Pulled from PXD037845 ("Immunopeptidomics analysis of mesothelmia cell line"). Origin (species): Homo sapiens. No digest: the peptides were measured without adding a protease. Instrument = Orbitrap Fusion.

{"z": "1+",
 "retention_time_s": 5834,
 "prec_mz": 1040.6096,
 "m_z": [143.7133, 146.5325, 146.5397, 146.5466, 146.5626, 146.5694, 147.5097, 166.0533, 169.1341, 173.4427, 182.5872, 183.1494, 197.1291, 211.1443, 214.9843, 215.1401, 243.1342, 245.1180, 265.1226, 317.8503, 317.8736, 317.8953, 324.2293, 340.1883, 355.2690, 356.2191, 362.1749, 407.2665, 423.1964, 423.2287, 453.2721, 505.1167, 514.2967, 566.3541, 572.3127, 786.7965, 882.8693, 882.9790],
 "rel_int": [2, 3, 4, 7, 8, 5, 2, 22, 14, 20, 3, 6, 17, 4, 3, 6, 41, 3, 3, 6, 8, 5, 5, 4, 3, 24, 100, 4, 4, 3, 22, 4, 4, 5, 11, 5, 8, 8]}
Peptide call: IEILPLPVM[Oxidation]
Posterior probability: 99%
Modifications: oxidation on M9; Calculated monoisotopic mass: 1039.5988 Da; Precursor mass error: +3.4 ppm; Explained intensity: 70%; From protein: Protein OS-9 (OS9, Q13438); Location: 43-51; Measured neutral mass: 1039.602 Da; Residues the ladder does not order: I1-E2
Fragment ions:
| m/z | ion |
|---|---|
| 166.0533 | y1+ |
| 265.1226 | y2+ |
| 362.1749 | y3+ |
| 572.3127 | y5+ |
| 243.1342 | b2+ |
| 356.2191 | b3+ |
| 566.3541 | b5+ |
| 215.1401 | a2+ |
| 169.1341 | PV-CO internal |
| 183.1494 | LP-CO internal |
| 197.1291 | PV internal |
| 211.1443 | LP internal |
| 324.2293 | ILP internal |
| 407.2665 | PLPV internal |
| 453.2721 | EILP internal |